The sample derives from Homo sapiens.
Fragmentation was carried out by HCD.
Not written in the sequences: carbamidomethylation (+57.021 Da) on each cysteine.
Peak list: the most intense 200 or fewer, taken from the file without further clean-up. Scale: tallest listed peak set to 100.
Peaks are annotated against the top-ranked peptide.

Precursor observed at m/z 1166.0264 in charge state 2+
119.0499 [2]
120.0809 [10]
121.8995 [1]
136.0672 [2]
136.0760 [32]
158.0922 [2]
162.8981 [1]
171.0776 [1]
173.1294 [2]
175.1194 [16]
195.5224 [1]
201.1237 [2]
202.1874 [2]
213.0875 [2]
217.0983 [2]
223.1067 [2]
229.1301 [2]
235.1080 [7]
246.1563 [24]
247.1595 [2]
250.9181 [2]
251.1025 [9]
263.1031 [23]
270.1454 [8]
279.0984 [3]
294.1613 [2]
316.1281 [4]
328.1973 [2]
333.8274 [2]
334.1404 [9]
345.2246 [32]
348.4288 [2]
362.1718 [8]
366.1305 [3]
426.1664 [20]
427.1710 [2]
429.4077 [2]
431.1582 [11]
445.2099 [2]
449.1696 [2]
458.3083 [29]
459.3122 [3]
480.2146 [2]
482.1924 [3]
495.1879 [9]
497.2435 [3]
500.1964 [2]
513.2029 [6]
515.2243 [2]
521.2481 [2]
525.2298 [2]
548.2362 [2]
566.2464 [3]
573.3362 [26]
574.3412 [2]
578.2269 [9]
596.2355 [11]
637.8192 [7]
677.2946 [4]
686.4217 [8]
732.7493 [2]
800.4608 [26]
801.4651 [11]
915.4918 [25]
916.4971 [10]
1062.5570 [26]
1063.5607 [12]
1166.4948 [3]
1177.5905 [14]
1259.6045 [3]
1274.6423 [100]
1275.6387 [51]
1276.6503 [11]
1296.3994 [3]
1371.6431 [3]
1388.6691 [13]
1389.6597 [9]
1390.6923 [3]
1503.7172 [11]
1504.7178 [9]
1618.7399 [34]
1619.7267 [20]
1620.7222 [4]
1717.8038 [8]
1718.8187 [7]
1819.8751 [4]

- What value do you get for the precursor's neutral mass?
  That works out to 2330.038 Da: (m/z − 1.00728) × 2.

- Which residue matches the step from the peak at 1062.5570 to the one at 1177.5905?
  The two peaks differ by 115.0335; this matches aspartate (D), residue mass 115.0269.

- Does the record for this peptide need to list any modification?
  Modifications to report: none.

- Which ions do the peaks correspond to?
  175.1194 (y1+), 246.1563 (y2+), 345.2246 (y3+), 458.3083 (y4+), 573.3362 (y5+), 686.4217 (y6+), 800.4608 (y7+), 915.4918 (y8+), 1062.5570 (y9+), 1177.5905 (y10+), 1274.6423 (y11+), 637.8192 (y11++), 1388.6691 (y12+), 1503.7172 (y13+), 1618.7399 (y14+), 1717.8038 (y15+), 263.1031 (b2+), 426.1664 (b3+), 513.2029 (b4+), 158.0922 (y1-NH3+), 229.1301 (y2-NH3+), 328.1973 (y3-NH3+), 1371.6431 (y12-NH3+), 495.1879 (b4-H2O+), 596.2355 (b5-H2O+), 235.1080 (a2+), 173.1294 (internal TV-CO), 201.1237 (internal TV), 213.0875 (internal PD), 223.1067 (internal YS-CO), 251.1025 (internal YS), 279.0984 (internal DY), 366.1305 (internal DYS), 120.0809 (Imm-F), 136.0760 (Imm-Y), 247.1595 (y2+ iso1), 427.1710 (b3+ iso1), 459.3122 (y4+ iso1), 574.3412 (y5+ iso1), 801.4651 (y7+ iso1), 916.4971 (y8+ iso1), 1063.5607 (y9+ iso1), 1275.6387 (y11+ iso1), 1276.6503 (y11+ iso2), 1504.7178 (y13+ iso1), 1718.8187 (y15+ iso1)

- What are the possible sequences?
  FDYSTVDDNPDFDNLDIVAR
Conf.: very high

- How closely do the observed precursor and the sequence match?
  Referenced to the computed m/z of 1166.0242, the error is +1.9 ppm.

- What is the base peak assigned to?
  The m/z 1274.6423 peak is y11+, meaning the last 11 residues (PDFDNLDIVAR), charge 1+.

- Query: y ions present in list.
  y1, y2, y3, y4, y5, y6, y7, y8, y9, y10, y11, y12, y13, y14 and y15.

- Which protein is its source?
  Coiled-coil domain-containing protein 97 (CCDC97, Q96F63), residues 301 to 320.